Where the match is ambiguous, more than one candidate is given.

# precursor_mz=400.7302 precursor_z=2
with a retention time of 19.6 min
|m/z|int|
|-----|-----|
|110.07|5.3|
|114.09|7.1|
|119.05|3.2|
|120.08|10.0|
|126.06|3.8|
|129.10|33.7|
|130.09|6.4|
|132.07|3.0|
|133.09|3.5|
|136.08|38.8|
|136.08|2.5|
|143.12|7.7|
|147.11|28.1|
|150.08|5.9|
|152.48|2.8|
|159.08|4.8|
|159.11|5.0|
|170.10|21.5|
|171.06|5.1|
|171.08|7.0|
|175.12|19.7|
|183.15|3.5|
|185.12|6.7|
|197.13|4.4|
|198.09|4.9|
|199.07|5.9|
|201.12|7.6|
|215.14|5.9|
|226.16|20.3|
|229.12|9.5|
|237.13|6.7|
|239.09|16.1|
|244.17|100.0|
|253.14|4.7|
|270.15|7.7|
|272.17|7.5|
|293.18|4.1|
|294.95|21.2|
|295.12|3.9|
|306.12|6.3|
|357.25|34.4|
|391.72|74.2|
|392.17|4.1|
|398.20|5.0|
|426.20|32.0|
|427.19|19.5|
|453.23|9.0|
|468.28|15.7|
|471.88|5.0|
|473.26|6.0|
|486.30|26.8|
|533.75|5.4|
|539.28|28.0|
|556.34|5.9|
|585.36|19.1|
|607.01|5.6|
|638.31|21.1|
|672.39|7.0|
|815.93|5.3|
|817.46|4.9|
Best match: QSVELPK (confidence 99%)
Mods: none
Chemical formula: C35H61N9O12
Intensity explained: 59%
Bonds covered: 6 of 6
Protein: Taperin (TPRN, Q4KMQ1)
Protein positions: 349-355
Observed mass: 799.446 Da
Residues whose order the peaks leave open: none
Ions assigned: 129.10: y1-H2O, 130.09: y1-NH3, 147.11: y1, 198.09: b2-H2O, 199.07: b2-NH3, 201.12: internal VE-CO, 226.16: y2-H2O, 229.12: internal VE, 244.17: y2, 293.18: y5^2+, 357.25: y3, 391.72: p-H2O^2+, 426.20: b4-H2O, 427.19: b4-NH3, 468.28: y4-H2O, 486.30: y4, 539.28: b5-H2O, 585.36: y5, 672.39: y6

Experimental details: Sample species: Homo sapiens. The peptides result from digestion with trypsin. The fragmentation method was HCD.